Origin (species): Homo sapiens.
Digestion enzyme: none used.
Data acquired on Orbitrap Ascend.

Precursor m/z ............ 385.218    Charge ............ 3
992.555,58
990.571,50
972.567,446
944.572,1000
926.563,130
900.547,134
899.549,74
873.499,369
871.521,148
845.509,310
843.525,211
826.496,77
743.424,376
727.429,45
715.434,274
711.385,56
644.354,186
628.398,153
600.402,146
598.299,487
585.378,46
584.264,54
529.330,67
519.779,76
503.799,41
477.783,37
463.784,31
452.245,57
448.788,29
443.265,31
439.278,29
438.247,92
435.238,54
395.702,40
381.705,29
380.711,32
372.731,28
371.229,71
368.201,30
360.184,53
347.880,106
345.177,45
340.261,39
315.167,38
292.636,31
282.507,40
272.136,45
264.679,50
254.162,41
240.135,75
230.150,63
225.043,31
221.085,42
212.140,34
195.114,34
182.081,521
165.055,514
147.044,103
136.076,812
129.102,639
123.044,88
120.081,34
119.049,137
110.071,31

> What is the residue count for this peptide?
Residue count: 9.

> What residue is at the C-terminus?
Tyrosine, written Y.

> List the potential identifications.
TKDKRMLVY, 95%

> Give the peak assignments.
182.081 y1
230.150 b2
345.177 b3
380.711 b6²⁺
873.499 b7
972.567 b8
212.140 b2-H2O
477.783 b8-H2O²⁺
845.509 a7
944.572 a8
529.330 int(KRML)
136.076 imm(Y)
Looks chimeric with: GKEKLPRYY (3+), giving b3 315.167, b4 443.265, y4 598.299, y5 711.385